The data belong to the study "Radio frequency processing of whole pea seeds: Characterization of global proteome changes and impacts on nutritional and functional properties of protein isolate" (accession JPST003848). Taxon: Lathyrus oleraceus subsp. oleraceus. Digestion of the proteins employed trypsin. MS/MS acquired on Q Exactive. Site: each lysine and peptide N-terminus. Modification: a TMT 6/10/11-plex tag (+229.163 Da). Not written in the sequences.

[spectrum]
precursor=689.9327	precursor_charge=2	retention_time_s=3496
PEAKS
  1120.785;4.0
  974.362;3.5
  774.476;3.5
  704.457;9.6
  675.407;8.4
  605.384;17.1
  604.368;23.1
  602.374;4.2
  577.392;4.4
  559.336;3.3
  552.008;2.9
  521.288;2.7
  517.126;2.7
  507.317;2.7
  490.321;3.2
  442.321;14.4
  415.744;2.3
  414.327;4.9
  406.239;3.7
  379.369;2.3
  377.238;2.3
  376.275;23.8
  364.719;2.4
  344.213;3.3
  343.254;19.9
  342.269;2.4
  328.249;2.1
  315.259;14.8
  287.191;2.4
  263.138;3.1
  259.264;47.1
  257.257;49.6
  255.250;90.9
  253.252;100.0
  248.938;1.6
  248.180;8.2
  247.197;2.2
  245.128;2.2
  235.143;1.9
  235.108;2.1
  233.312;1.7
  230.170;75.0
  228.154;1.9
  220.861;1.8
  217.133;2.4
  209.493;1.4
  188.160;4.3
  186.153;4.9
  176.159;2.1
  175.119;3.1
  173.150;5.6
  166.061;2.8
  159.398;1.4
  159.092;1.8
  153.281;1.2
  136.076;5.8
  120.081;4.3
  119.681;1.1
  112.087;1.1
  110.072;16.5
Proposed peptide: IVYVAPMK
Match confidence: 0.99
Runners-up: none found
PTMs: only the fixed ones
Monoisotopic mass: 1377.8460 Da
Precursor mass error: +3.5 ppm
Bonds covered: 7 of 7
Measured neutral mass: 1377.851 Da
Peak annotations:
136.076  imm Y
230.170  intact tag
315.259  a1
343.254  b1
376.275  y1
414.327  a2
442.321  b2
507.317  y2
577.392  a3
604.368  y3
605.384  b3
675.407  y4
704.457  b4
774.476  y5